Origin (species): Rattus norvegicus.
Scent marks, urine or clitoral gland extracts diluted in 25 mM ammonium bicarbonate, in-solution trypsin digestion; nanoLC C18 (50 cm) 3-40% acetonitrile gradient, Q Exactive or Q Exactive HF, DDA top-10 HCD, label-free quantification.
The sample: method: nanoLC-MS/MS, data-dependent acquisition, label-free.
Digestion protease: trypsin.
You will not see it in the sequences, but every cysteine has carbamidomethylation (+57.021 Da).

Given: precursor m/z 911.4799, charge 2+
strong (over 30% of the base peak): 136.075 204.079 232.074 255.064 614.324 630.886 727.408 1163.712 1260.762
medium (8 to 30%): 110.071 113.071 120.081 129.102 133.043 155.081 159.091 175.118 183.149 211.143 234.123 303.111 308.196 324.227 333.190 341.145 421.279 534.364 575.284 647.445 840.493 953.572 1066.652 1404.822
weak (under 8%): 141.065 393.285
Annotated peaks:
133.04 → a1
175.12 → y1
183.15 → int PL-28
204.08 → a2
211.14 → int PL
232.07 → b2
303.11 → b3
308.20 → int PPL
324.23 → int PLL
341.15 → int PEN
421.28 → int PPLL
534.36 → int PPLLL
614.32 → y5
630.89 → y11^2+
647.45 → int PPLLLL
727.41 → y6
840.49 → y7
953.57 → y8
1066.65 → y9
1163.71 → y10
1260.76 → y11
1404.82 → y13
Assignment: CAADGSPPLLLLPENVR (confidence 99%)
Modified residues: only the fixed ones | Formula: C79H132N22O25S | Explained intensity: 68% | Cleavages seen: 11 of 16 | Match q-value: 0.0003 | Stretches of unproven order: C1-A2, G5-S6, P13-V16